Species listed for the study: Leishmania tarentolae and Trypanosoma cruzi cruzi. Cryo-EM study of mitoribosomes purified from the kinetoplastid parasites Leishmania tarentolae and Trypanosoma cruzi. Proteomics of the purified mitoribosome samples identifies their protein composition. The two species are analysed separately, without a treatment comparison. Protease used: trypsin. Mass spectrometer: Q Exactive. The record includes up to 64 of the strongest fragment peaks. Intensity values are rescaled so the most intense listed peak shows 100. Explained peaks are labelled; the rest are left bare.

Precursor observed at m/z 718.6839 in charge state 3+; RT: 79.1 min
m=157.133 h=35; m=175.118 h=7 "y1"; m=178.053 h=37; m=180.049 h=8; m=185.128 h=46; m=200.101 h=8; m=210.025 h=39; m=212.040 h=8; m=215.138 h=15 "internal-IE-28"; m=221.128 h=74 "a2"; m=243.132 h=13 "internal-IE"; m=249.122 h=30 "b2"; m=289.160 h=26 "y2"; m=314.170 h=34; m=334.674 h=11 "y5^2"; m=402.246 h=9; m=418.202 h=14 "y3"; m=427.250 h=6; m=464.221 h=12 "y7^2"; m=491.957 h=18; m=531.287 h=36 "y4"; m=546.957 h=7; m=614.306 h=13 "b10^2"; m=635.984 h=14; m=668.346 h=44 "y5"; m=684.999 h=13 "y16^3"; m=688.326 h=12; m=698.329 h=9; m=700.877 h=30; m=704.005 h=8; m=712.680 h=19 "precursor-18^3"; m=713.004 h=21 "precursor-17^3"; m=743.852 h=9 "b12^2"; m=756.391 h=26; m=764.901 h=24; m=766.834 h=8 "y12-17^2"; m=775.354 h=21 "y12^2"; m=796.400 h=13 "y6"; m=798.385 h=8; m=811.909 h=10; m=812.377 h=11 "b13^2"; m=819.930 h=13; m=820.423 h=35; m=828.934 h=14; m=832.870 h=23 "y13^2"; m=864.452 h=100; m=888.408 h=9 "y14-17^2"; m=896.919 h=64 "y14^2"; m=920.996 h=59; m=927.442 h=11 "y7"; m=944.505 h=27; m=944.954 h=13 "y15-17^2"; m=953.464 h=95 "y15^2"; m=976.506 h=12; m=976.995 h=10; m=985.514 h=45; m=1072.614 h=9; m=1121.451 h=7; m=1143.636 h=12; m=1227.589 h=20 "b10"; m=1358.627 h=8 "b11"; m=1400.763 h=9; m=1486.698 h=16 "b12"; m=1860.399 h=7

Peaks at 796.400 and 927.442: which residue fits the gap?
Gap 131.042: methionine (M), residue mass 131.040.

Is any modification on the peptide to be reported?
No, there is none to report.

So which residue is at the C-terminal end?
Arginine, i.e. R.

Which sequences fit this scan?
TFIKDRYTSDMQHIENR (0.99)
Probably mixed in: ALEIAQQGAEAKGLEKDNLR (3+, m/z 718.72): b2 185.128, b3 314.170, y3 402.246, b4 427.250, y8 944.505, y10 1143.636